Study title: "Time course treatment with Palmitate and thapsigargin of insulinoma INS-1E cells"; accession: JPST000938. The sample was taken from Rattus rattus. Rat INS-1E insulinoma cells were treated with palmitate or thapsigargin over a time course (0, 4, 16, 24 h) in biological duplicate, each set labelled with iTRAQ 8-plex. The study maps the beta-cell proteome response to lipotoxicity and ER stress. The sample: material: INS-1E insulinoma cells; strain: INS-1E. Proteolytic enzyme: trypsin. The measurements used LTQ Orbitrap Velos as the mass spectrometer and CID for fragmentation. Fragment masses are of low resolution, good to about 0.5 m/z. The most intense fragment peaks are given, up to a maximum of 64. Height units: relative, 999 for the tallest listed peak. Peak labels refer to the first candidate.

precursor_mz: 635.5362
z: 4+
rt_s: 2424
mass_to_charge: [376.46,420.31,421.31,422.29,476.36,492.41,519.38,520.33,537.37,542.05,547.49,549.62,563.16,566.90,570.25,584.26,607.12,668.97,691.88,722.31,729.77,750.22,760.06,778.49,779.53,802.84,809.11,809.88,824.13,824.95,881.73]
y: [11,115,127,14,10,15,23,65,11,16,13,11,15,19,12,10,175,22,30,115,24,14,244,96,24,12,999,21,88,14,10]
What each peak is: [(668.97, "b15^3+"), (722.31, "y18^3+ or b16^3+"), (760.06, "b17^3+"), (778.49, "b5"), (779.53, "b5 M+1"), (809.11, "b18^3+"), (824.13, "y13-18^2+ or y13-17^2+")]
Putative peptide: [+304.2054]-AVSTDPPHHDHNDEFC[+57.0215]LM[+15.9949]P, probable
Modifications: an iTRAQ 8-plex tag on the N-terminus, carbamidomethylation on C16 and oxidation on M18
Formula: C101[13C]7H159N30[15N]O36S2
Monoisotopic mass: 2538.1211 Da
Intensity explained: 67%
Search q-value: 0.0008
Source protein: Protein BEX1-like (Bex1, A0A096MIT8)
Position in protein: 110-128
Stretches of unproven order: A1-D5, P6-F15, C16-L17